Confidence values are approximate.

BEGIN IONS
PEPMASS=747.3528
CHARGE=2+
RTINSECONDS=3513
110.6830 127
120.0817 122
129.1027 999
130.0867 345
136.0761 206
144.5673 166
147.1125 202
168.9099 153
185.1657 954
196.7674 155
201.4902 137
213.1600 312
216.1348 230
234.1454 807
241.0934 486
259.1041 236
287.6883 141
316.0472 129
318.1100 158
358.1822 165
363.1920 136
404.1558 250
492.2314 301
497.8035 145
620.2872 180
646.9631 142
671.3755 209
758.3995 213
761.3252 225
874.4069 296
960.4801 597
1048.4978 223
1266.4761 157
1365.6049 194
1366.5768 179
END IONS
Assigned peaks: 129.1027 y1-H2O, 234.1454 y2, 130.0867 y1-NH3, 492.2314 y4, 874.4069 b7, 216.1348 y2-H2O, 761.3252 b6, 1048.4978 y8, 147.1125 y1, 1365.6049 y11, 620.2872 y5, 358.1822 y6-H2O++, 318.1100 internal-GME, 363.1920 y3
Best hit: KGMEEWIQEESK
Certainty: 99%
Molecular formula: C64H100N16O23S
Precursor error: +2.8 ppm
Bonds covered: 8 of 11
Source protein: Cytochrome P450 2G1 (LOC127363091, A0A8C4ENN1)
Species: Dicentrarchus labrax
Order not shown by the fragments: G2-E4, E5-W6

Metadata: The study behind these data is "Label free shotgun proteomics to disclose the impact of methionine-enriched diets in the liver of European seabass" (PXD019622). Sample: Dicentrarchus labrax. The proteins underwent trypsin digestion. The data come from Q Exactive.